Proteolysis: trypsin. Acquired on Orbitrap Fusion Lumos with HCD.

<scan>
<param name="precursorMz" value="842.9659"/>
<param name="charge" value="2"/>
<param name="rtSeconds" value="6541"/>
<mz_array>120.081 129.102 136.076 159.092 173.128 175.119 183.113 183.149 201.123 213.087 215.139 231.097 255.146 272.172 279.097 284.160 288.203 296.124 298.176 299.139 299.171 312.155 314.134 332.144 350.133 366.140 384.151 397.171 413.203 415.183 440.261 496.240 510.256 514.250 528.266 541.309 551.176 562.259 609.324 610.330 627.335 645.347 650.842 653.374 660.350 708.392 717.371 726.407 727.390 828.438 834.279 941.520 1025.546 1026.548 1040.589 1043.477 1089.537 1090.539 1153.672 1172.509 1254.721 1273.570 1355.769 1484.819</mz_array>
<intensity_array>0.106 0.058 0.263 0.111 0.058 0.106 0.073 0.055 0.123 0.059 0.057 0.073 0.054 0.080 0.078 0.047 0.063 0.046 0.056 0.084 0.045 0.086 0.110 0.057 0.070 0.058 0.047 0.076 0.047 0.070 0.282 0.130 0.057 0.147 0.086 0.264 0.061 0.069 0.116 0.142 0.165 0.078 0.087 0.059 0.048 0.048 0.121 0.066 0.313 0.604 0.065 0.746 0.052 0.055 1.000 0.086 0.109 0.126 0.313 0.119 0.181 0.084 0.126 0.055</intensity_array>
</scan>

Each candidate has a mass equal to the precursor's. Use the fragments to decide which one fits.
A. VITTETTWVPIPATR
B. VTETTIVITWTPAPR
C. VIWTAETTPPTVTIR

It is B, VTETTIVITWTPAPR. Matched fragment ions of the b and y series: 3 for A, 14 for B and 2 for C.

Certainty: confident, 99%
Ion assignments:
immonium W: 159.092
a2: 173.128
y1: 175.119
b2-H2O: 183.113
b2: 201.123
int TE-H2O: 213.087
int TI: 215.139
int TE: 231.097
y2-NH3: 255.146
y2: 272.172
b3-H2O: 312.155
int TET-H2O: 314.134
int TET: 332.144
b4-H2O: 413.203
y4: 440.261
b5-H2O: 514.250
y5: 541.309
b6-H2O: 627.335
b6: 645.347
b7-H2O: 726.407
y6: 727.390
y7: 828.438
y8: 941.520
y9: 1040.589
y10: 1153.672
y11: 1254.721
y12: 1355.769
y13: 1484.819